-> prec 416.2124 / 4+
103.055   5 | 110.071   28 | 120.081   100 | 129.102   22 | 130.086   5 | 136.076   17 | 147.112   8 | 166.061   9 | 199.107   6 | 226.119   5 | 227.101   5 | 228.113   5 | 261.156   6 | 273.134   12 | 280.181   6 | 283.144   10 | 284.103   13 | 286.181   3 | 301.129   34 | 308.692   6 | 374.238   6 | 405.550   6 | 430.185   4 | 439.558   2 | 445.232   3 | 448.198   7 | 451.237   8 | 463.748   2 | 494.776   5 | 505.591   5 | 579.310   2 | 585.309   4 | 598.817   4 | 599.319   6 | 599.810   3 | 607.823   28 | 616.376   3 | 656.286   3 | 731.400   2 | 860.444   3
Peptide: FYHPEKEDGK(cam)LNK
Est. probability: 0.90
Other candidates: none in contention
Mods: carbamidomethylation on K10
Formula: C75H112N20O23
Monoisotopic mass: 1660.8209 Da
Bond coverage: 11 of 12
Protein: Complement C3 (C3, P01024)
Neutral mass: 1660.820 Da
Annotated peaks:
110.071: imm. H
120.081: imm. F
129.102: y1-H2O
130.086: y1-NH3
136.076: imm. Y
147.112: y1
199.107: internal-PE-CO
227.101: internal-PE
261.156: y2
273.134: internal-YH-CO
280.181: y4²⁺
283.144: a2
301.129: internal-YH
308.692: y5²⁺
374.238: y3
405.550: y10³⁺
430.185: b3-H2O
448.198: b3
451.237: y11³⁺
494.776: y8²⁺
505.591: y12³⁺
598.817: y10-H2O²⁺
599.319: y10-H2O²⁺ isotope
607.823: y10²⁺
616.376: y5
656.286: b5-H2O
731.400: y6
860.444: y7

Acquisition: This one is from Homo sapiens. Sample details: material: synovial fluid; clinical group: knee osteoarthritis. The protein sample was treated with trypsin for digestion. Acquisition details: instrument Q Exactive HF-X, fragmentation HCD.